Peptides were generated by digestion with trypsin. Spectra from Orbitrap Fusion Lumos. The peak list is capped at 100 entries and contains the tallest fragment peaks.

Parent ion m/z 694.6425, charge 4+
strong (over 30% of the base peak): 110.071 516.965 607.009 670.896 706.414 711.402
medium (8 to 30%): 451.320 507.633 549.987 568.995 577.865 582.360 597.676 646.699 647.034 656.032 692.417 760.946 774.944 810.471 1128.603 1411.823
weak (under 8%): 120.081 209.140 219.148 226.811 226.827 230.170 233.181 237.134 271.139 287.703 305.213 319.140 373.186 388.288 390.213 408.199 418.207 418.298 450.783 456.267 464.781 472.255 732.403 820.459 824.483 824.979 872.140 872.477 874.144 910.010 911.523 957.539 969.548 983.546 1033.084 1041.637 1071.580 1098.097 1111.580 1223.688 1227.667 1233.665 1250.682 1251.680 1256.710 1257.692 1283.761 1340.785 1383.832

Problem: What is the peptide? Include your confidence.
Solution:
1. (+304.21)-LRPGAELLEGAHVGNFVEMK(+304.21) (secure)

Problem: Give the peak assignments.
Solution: 110.071 imm H, 120.081 imm F, 209.140 internal-HV-28, 237.134 internal-HV, 271.139 internal-VGN, 287.703 b2(2+), 305.213 whole tag, 319.140 internal-GNF, 408.199 internal-HVGN, 418.207 internal-VGNF, 418.298 b1, 451.320 y1, 456.267 b6-17(2+), 464.781 b6(2+), 516.965 b12(3+), 549.987 b13(3+), 568.995 b14(3+), 577.865 b8(2+), 582.360 y2, 607.009 b15(3+), 656.032 b16(3+), 670.896 b10(2+), 706.414 b11(2+), 711.402 y3, 774.944 b12(2+), 810.471 y4, 824.483 b13(2+), 824.979 b13(2+) 13C, 910.010 b15(2+), 911.523 b6-17, 957.539 y5, 983.546 b16(2+), 1033.084 b17(2+), 1041.637 b7, 1071.580 y6, 1111.580 y7-17, 1128.603 y7, 1227.667 y8, 1283.761 b9, 1340.785 b10, 1383.832 a11, 1411.823 b11

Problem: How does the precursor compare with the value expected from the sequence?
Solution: A theoretical m/z of 694.6422 puts the error at +0.4 ppm.

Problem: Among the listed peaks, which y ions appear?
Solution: y1, y2, y3, y4, y5, y6, y7 and y8.

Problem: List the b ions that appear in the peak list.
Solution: b1, b2, b6, b7, b8, b9, b10, b11, b12, b13, b14, b15, b16 and b17.